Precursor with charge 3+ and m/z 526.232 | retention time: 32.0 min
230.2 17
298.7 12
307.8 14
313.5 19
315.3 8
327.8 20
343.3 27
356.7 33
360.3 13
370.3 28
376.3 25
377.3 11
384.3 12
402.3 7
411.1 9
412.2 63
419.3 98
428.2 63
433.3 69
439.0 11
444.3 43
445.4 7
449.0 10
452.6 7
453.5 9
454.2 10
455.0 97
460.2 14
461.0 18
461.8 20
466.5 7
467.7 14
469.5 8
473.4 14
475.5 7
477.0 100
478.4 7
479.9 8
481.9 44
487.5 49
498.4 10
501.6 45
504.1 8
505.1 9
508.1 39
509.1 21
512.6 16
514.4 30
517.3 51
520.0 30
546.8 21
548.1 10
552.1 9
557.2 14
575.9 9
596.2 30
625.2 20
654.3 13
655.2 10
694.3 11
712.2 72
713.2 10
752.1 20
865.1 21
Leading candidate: (tmt)-DET(ph)PLST(ph)PTAR
Reliability: 85%
Competing matches: (tmt)-DET(ph)PLS(ph)TPTAR (5%)
The peaks do not settle the modification site.
Modifications: a TMT 6/10/11-plex tag on the N-terminus, phosphorylation on T3 and phosphorylation on T7; Share of listed intensity explained: 31%; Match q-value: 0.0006; Protein's organism: Homo sapiens; Order not shown by the fragments: D1-E2, P8-R11
Peak identities, assuming the first:
mz,ion
307.8,y6-H3PO4++
356.7,y6++
384.3,b5-H3PO4++
433.3,b5++
444.3,y4+
445.4,y4+ 13C
452.6,y8-H2O++
461.8,y8++
477.0,b6++
552.1,y9++
557.2,b3-H3PO4+
625.2,y5+
654.3,b4-H3PO4+
712.2,y6+
713.2,y6+ 13C
752.1,b4+
865.1,b5+

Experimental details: The sample was sourced from Homo sapiens. Sample conditions: strain: HEK293T; material: cells; extract: phosphopeptide enrichment (Fe-NTA); fraction: 1. The proteins had been digested by trypsin. Instrument used: Orbitrap Fusion Lumos. Fragmentation used: CID. Fragment tolerance: 0.5 m/z.